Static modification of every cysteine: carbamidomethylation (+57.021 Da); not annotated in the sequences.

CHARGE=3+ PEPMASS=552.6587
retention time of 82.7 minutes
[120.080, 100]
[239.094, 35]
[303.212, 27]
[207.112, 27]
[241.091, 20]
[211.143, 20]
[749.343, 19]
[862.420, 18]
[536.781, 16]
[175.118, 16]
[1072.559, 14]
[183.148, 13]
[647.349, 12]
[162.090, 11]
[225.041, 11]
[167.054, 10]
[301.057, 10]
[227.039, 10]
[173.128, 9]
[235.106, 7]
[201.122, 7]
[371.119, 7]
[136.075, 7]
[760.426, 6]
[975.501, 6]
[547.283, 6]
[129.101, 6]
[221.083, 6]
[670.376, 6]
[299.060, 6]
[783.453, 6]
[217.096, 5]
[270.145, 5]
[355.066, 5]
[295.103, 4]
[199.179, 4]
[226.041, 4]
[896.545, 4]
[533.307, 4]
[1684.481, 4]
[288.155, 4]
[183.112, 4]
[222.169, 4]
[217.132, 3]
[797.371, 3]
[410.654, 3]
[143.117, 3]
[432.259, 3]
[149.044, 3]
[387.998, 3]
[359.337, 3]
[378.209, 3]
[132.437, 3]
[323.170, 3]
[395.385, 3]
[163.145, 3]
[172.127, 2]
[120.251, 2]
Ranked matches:
1. KELLADLLLNTTGVR (highly likely, 90%)
Modified residues: none
Monoisotopic mass: 1654.9618 Da
Bond coverage: 7 of 14
Source protein: Ribosomal RNA large subunit methyltransferase I (rlmI, A0A0K2GG23)
Protein positions: 139-153
Protein's organism: Nitrospira moscoviensis
Precursor neutral mass: 1654.954 Da
Order not fixed by the main ion series: K1-D6, T12-V14
Assignments:
y1	175.118
y4	432.259
y5	533.307
y6	647.349
b6	670.376
y7	760.426
b7	783.453
b8	896.545
Likely interfering peptide: FSLSFPLLSDEDKR, 3+, precursor 551.95. Ions: b2 235.106, y2 303.212, y4 547.283, y6 749.343, y7 862.420, y9 1072.559

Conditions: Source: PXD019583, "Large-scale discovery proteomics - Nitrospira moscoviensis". Organism(s): Nitrospira moscoviensis. Experimental condition: run type: fraction series; strain: M-1; genome: NZ_CP011801.1; material: cells; medium: NOB mineral salts medium with nitrite; setting: membrane bioreactor, steady state; extract: soluble protein fraction, high pH reversed-phase fractionated; fraction: high pH fraction 7. Proteins were subjected to digestion with trypsin. Instrument of acquisition: Q Exactive.